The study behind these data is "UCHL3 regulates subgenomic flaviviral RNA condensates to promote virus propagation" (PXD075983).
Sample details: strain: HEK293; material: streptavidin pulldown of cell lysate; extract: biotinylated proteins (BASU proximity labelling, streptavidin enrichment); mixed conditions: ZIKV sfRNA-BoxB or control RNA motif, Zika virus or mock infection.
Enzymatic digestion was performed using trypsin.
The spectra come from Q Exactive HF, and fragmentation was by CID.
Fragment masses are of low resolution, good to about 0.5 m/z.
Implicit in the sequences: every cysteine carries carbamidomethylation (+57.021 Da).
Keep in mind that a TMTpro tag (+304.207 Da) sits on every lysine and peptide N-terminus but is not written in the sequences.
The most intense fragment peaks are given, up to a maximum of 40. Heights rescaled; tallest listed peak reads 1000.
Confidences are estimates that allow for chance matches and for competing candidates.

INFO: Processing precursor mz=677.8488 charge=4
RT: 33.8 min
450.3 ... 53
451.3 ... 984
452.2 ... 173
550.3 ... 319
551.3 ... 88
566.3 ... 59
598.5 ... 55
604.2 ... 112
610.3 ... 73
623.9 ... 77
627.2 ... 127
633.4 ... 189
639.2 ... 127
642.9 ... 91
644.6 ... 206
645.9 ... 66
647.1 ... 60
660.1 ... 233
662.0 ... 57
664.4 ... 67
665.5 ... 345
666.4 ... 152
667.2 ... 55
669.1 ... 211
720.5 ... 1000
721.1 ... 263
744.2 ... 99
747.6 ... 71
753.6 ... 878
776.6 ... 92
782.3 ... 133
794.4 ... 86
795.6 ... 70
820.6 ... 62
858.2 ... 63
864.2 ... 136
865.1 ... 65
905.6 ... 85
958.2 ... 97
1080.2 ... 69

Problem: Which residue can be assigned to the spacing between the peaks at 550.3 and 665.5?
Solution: The gap is 115.2, which matches aspartate (D), residue mass 115.0.

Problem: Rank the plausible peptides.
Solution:
1) GSQNSSEHRPPASSTSEDVK (prob. 99%)

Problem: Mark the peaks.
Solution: y_1 = 451.3, y_1 isotope = 452.2, y_2 = 550.3, y_2 isotope = 551.3, b_16^3+ = 639.2, y_15^3+ or b_9^2+ = 644.6, y_3 = 665.5, y_3 isotope = 666.4, b_18^3+ = 720.5, b_19^3+ = 753.6, y_4 = 794.4, b_13^2+ = 820.6, y_13^2+ = 858.2, b_14^2+ = 864.2, b_15-H2O^2+ = 905.6, b_16^2+ = 958.2, b_18^2+ = 1080.2

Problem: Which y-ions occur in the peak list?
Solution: y1, y2, y3, y4 and y13.

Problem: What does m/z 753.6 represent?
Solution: Assignment for m/z 753.6: b_19^3+, i.e. the first 19 residues (GSQNSSEHRPPASSTSEDV), charge 3+.

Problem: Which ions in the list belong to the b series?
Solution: b13, b14, b16, b18 and b19.

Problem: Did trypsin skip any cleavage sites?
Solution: Zero missed sites.